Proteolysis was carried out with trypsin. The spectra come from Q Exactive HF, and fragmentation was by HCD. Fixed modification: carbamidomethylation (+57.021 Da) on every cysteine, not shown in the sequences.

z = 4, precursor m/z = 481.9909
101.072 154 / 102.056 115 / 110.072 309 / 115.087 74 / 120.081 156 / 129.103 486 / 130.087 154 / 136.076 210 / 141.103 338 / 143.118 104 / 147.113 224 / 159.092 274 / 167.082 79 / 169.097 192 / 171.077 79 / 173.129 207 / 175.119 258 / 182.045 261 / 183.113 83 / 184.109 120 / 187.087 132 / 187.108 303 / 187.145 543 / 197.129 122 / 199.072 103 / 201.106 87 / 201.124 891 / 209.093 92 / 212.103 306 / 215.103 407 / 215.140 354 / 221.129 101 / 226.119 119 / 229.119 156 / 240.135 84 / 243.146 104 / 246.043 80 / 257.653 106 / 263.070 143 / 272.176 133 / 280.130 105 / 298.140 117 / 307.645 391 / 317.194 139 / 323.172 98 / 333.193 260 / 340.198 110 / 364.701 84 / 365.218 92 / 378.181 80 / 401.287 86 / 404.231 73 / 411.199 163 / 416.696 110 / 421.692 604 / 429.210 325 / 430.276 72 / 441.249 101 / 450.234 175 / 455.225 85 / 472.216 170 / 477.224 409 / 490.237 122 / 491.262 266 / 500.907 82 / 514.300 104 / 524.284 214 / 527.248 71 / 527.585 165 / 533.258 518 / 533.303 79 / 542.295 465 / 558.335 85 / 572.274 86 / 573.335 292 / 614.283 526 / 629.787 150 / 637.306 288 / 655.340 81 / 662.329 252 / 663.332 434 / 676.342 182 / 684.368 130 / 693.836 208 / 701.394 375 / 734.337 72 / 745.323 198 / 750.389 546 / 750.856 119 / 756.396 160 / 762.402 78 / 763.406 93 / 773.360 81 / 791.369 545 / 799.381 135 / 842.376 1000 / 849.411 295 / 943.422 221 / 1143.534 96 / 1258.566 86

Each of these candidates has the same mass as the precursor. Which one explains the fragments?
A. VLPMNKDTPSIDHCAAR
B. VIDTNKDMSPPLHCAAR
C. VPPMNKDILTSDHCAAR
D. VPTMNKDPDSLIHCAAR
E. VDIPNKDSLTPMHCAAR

E - VDIPNKDSLTPMHCAAR.

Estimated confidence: confident, 99%
Peak annotations: 110.07 [imm(H)] | 175.12 [y1] | 187.11 [a2] | 215.10 [b2] | 307.65 [y5^2] | 317.19 [y3] | 340.20 [internal PNK] | 421.69 [y7^2] | 455.23 [internal PNKD] | 472.22 [y8^2] | 477.22 [y4] | 500.91 [y13^3] | 533.26 [y14^3] | 572.27 [y10^2] | 614.28 [y5] | 629.79 [y11^2] | 655.34 [internal PNKDSL] | 693.84 [y12^2] | 745.32 [y6] | 750.86 [y13^2] | 799.38 [y14^2] | 842.38 [y7] | 943.42 [y8] | 1143.53 [y10] | 1258.57 [y11]